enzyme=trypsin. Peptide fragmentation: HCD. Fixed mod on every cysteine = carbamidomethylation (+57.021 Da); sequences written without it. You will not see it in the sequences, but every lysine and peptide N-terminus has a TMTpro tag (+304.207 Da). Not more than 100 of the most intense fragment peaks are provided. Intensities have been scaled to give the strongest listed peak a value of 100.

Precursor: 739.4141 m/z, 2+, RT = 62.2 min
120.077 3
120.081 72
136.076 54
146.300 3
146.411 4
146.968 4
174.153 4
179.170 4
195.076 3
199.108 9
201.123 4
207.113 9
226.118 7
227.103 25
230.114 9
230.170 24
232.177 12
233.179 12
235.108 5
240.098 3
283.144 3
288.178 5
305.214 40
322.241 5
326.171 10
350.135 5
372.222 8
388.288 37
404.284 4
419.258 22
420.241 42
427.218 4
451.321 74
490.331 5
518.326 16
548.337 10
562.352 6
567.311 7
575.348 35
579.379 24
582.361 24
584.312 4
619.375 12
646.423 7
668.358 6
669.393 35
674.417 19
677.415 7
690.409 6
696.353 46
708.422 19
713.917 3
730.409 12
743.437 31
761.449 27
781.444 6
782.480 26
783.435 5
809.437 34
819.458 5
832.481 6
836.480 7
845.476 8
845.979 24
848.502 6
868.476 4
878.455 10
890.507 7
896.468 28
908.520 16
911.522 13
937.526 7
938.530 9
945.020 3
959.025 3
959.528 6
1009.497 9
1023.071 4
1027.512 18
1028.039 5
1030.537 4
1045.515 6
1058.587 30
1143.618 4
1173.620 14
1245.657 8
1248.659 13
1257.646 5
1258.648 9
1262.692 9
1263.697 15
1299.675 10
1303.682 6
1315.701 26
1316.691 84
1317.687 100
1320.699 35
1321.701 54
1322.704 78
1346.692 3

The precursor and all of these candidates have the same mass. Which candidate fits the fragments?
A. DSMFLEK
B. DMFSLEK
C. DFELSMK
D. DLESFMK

Choice C (DFELSMK). Matched b and y ion counts: 4 for A, 4 for B, 12 for C and 6 for D.

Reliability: almost certain, 99%
What each peak is: y1 451.321; y2 582.361; y3 669.393; y4 782.480; y5 911.522; y6 1058.587; b1 420.241; b2 567.311; b3 696.353; b4 809.437; b5 896.468; b6 1027.512; b5-H2O 878.455; b6-H2O 1009.497; a3 668.358; a4 781.444; a5 868.476; p-H2O 2+ 730.409; imm F 120.081; cleaved tag 305.214